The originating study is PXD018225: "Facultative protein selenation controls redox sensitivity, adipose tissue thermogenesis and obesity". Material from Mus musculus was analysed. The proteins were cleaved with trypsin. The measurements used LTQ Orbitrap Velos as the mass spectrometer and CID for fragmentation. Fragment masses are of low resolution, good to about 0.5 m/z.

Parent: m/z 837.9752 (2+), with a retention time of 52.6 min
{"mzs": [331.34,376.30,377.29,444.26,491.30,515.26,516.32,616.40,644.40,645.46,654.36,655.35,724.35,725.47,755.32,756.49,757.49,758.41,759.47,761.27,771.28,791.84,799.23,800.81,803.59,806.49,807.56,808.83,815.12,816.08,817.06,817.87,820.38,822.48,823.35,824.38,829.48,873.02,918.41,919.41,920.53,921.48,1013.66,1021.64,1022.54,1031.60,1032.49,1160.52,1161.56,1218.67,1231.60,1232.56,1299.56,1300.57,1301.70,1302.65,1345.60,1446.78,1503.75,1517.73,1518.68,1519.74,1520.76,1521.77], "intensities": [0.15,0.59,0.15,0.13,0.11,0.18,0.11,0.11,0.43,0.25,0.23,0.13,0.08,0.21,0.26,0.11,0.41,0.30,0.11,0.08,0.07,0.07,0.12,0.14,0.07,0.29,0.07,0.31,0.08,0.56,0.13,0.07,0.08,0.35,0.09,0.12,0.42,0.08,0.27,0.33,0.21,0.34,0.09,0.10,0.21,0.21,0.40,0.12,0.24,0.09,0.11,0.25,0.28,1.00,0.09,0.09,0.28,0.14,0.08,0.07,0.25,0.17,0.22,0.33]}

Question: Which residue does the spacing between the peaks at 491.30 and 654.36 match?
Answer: They sit 163.06 apart, and that matches tyrosine (Y) (residue mass 163.06).

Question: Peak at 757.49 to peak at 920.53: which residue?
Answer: The distance between the peaks is 163.04, which fits the residue mass of tyrosine (Y), 163.06.

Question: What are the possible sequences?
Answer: {"[TMT6plex]-TLAELYTYDK[TMT6plex]": "99%"}

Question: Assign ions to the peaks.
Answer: 376.30 (y1) | 644.40 (b4) | 757.49 (b5) | 1299.56 (b9) | 918.41 (y5) | 755.32 (y4) | 654.36 (y3) | 920.53 (b6) | 1031.60 (y6) | 515.26 (b3) | 377.29 (y1 isotope) | 331.34 (b1) | 444.26 (b2) | 655.35 (y3 isotope) | 1160.52 (y7) | 491.30 (y2) | 756.49 (y4 isotope) | 1231.60 (y8) | 616.40 (a4 or y8²⁺) | 1021.64 (b7)

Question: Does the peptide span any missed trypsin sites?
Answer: No.

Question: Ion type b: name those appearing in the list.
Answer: b1, b2, b3, b4, b5, b6, b7 and b9.